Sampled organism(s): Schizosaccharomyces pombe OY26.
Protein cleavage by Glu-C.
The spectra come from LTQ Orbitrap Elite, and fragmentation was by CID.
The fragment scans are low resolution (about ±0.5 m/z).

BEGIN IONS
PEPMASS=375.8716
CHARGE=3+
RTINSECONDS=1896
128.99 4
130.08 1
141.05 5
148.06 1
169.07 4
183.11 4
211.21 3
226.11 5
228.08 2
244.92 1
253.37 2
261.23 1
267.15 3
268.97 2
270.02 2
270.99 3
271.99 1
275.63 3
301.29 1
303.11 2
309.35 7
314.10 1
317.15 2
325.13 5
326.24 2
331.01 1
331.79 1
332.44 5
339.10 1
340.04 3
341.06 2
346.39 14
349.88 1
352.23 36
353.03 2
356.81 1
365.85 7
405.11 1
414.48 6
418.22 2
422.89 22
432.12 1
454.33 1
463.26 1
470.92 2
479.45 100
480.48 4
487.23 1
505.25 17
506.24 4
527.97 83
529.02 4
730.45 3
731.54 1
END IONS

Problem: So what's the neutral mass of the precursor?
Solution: By the relation M = (m/z − 1.00728) × 3, M is 1124.593 Da.

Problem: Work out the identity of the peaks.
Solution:
505.25 → y4
317.15 → y5++ +K
730.45 → y6 +P
365.85 → y6++
422.89 → y7++ +N
479.45 → y8++ +L
527.97 → y9++ +P
352.23 → y9+++
169.07 → b2 +AP
141.05 → a2
506.24 → y4 M+1
731.54 → y6 M+1

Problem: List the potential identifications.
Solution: APLNPKSNRE (prob. 99%)

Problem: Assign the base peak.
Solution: It is y8++ at m/z 479.45: the last 8 residues (LNPKSNRE), charge 2+.

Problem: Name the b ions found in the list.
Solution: b2.

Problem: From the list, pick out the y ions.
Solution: y4, y5, y6, y7, y8 and y9.

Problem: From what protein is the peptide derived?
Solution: Actin (act1, P10989), residues 108 to 117.